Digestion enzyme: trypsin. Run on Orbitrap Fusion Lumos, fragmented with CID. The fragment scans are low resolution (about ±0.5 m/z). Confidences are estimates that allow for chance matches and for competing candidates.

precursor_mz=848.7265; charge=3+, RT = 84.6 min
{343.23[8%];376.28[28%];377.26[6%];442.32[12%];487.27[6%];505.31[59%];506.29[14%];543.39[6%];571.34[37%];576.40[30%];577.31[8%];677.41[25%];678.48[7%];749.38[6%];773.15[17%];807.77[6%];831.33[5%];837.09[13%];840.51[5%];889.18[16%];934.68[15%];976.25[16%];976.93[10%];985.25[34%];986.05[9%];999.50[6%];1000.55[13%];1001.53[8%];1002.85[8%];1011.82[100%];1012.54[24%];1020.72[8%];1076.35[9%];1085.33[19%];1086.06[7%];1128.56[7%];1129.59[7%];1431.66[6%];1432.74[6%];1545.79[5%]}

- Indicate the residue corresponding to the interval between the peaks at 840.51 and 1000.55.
  The residue mass of cysteine (C) with carbamidomethylation is 160.03, which matches the gap of 160.04.

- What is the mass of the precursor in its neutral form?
  The m/z less the proton mass (1.00728), all multiplied by 3, is 2543.158 Da.

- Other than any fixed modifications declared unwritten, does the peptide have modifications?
  Modified: yes (carbamidomethylation on C15 and a TMT 6/10/11-plex tag on K20).

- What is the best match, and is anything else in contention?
  - TPQASTYSYETSDLC[Carbamidomethyl]YTAEK[TMT6plex] - 0.99

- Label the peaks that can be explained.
  376.28 [y1]; 377.26 [y1 M+1]; 487.27 [y2-H2O]; 505.31 [y2]; 506.29 [y2 M+1]; 576.40 [y3]; 577.31 [y3 M+1]; 677.41 [y4]; 678.48 [y4 M+1]; 749.38 [b7]; 773.15 [b14(2+) or y11(2+)]; 840.51 [y5]; 934.68 [b16(2+)]; 985.25 [b17(2+)]; 999.50 [b9]; 1000.55 [y6]; 1001.53 [y6 M+1]; 1011.82 [b18-H2O(2+)]; 1020.72 [b18(2+)]; 1085.33 [b19(2+)]; 1128.56 [b10]; 1431.66 [b13]; 1545.79 [y11]

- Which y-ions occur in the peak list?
  y1, y2, y3, y4, y5, y6 and y11.